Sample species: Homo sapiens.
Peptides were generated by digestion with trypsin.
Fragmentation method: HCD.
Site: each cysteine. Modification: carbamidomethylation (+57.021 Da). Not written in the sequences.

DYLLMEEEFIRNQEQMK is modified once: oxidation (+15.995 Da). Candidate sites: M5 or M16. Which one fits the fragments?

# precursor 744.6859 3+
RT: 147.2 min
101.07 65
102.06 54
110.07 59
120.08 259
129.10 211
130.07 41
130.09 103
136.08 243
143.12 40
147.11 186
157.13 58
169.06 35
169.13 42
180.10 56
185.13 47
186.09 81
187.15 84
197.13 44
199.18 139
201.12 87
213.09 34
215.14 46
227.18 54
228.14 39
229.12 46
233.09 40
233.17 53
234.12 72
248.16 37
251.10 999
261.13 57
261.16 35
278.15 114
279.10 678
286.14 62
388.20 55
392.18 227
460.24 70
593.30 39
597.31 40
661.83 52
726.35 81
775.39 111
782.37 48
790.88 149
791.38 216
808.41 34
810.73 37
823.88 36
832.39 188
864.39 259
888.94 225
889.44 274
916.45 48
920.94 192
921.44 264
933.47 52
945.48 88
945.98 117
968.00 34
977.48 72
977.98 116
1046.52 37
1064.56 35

Localized to M5: DYLLM(+15.99)EEEFIRNQEQMK. A fit to y2 at 278.15, y11^2 at 726.35 and y12^2 at 790.88 is obtained with M5 and not with M16.

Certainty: near certain, 99%
Fragment matches: {"147.11": "y1", "278.15": "y2", "933.47": "y7", "597.31": "y9^2", "661.83": "y10^2", "726.35": "y11^2", "790.88": "y12^2", "864.39": "y13^2", "920.94": "y14^2", "977.48": "y15^2", "279.10": "b2", "392.18": "b3", "129.10": "y1-H2O", "130.09": "y1-NH3", "261.13": "y2-NH3", "832.39": "y13-CH4SO^2", "888.94": "y14-CH4SO^2", "945.48": "y15-CH4SO^2", "251.10": "a2", "199.18": "int(LL-CO)", "227.18": "int(LL)", "233.17": "int(FI-CO)", "261.16": "int(FI)", "101.07": "immonium Q", "102.06": "immonium E", "120.08": "immonium F", "136.08": "immonium Y", "791.38": "y12^2+i", "889.44": "y14-CH4SO^2+i", "921.44": "y14^2+i", "945.98": "y15-CH4SO^2+i", "977.98": "y15^2+i"}